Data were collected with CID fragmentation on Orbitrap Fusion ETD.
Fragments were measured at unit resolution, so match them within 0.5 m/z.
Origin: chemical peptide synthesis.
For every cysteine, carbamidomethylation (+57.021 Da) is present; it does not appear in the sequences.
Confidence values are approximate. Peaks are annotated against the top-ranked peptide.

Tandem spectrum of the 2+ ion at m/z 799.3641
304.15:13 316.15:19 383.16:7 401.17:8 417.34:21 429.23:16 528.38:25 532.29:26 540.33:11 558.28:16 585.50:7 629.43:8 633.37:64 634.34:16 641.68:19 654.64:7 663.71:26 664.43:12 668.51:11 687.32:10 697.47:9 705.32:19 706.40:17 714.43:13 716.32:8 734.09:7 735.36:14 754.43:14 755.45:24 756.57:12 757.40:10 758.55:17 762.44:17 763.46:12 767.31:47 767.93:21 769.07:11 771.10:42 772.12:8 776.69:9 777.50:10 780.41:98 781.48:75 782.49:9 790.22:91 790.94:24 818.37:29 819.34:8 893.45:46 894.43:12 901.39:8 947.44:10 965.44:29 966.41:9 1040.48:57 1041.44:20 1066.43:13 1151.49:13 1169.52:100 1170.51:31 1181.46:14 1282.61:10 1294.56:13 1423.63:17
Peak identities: y(9) = 1169.52, y(6) = 780.41, precursor-H2O^2+ = 790.22, y(5) = 633.37, y(8) = 1040.48, y(7) = 893.45, y(9) M+1 = 1170.51, b(7) = 818.37, b(8) = 965.44, y(4) = 532.29, y(3) = 417.34, y(8) M+1 = 1041.44, b(6) = 705.32, b(3) = 316.15, b(12) = 1423.63, b(4) = 429.23, b(5) = 558.28, y(5) M+1 = 634.34, b(10) = 1181.46, y(2) = 304.15, y(9)-H2O = 1151.49, b(9) = 1066.43, b(11) = 1294.56, y(7) M+1 = 894.43, b(5)-H2O = 540.33, b(6)-H2O = 687.32, y(10) = 1282.61, b(8)-H2O = 947.44, b(8) M+1 = 966.41, b(7) M+1 = 819.34, a(4) = 401.17, y(9)^2+ = 585.50
Interpretation: ADEIEM(ox)IM(ox)TDLER
Certainty: very strong, 99%
Modified residues: oxidation on M6 and oxidation on M8
Calculated mass: 1596.7011 Da
Precursor error: +7.8 ppm
Share of listed intensity explained: 61%
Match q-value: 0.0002
Measured neutral mass: 1596.714 Da
Order not shown by the fragments: A1-E3